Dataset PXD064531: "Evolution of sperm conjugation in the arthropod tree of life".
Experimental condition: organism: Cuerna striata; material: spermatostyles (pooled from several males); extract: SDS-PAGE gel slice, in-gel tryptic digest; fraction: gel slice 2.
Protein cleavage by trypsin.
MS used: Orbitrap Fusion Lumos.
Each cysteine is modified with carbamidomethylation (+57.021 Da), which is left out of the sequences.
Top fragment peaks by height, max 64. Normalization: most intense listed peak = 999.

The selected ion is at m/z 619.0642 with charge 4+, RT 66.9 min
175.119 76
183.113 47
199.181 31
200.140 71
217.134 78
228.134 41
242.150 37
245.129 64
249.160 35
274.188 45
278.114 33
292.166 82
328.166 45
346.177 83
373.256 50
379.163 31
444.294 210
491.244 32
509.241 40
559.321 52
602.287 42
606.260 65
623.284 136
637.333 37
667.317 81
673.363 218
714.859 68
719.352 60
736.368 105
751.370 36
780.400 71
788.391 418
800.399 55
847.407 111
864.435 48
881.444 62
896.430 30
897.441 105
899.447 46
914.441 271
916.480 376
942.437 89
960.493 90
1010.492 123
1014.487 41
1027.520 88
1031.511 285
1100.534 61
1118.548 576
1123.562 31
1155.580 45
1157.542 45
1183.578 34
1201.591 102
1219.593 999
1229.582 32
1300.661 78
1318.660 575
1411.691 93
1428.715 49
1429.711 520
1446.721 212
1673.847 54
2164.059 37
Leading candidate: YKPFTYNIQLNSDKDSDAVVR
Confidence in the match: 99%
Modifications: none; Error: -0.3 ppm; Intensity explained: 36%; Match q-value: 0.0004; Source protein: Hemocyanin C-terminal domain-containing protein (g.40488, A0A1B6G827); Precursor neutral mass: 2472.228 Da; Termini: one end was not made by the enzyme; Order taken from the database: Y1-K2, P3-T5, L10-S16
Fragment ions:
- 175.119: y1
- 274.188: y2
- 292.166: b2
- 328.166: internal PFT-H2O
- 346.177: internal PFT
- 373.256: y3
- 379.163: internal TYN
- 444.294: y4
- 509.241: internal PFTY
- 559.321: y5
- 623.284: internal PFTYN
- 637.333: b5
- 714.859: y13-H2O^2
- 736.368: internal PFTYNI
- 780.400: y14^2
- 800.399: b6
- 896.430: b7-H2O
- 914.441: b7
- 1010.492: b8-NH3
- 1027.520: b8
- 1100.534: b19^2
- 1155.580: b9
- 1300.661: y12-H2O
- 1318.660: y12
- 1428.715: y13-H2O
- 1446.721: y13
- 1673.847: y15
- 2164.059: y19-H2O